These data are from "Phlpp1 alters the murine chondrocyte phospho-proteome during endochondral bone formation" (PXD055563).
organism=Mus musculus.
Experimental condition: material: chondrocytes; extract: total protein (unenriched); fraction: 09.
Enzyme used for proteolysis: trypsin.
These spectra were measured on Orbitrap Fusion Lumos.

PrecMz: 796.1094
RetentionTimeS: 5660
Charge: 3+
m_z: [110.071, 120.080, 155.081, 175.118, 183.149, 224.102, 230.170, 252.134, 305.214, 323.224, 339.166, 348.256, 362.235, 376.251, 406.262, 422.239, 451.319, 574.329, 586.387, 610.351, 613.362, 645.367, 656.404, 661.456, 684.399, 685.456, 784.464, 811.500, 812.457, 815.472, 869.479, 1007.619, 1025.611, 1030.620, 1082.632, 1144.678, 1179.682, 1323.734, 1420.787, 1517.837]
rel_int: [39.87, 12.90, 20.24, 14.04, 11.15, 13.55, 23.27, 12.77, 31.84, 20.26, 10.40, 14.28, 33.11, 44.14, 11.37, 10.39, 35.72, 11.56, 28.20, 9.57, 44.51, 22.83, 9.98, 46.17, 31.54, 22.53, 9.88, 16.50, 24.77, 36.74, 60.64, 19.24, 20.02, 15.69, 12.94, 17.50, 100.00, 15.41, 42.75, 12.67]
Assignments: 175.118: y1 +R, 574.329: y6, 645.367: y7 +A, 815.472: y9 +GI, 1025.611: y11 +PL, 1082.632: y12 +G, 1179.682: y13 +P, 1323.734: y15 +GS, 1420.787: y16 +P, 1517.837: y17 +P, 362.235: b1 +(+304.21)-G, 613.362: b4 +PPG, 684.399: b5 +A, 812.457: b6 +Q, 869.479: b7 +G, 656.404: a5, 784.464: a6, 155.081: int. PG, 252.134: int. PPG, 339.166: int. PPGS, 422.239: int. PGPLG, 305.214: tag ion
Candidate: (+304.21)-GPPGAQGPPGSPGPLGIAGLTGAR (high)
Chemical formula: C99[13C]7H173N29[15N]2O31
Monoisotopic mass: 2385.3089 Da
Explained intensity: 59%
Bonds covered: 14 of 23
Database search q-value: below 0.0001
From protein: Collagen alpha-1(III) chain (Col3a1, P08121)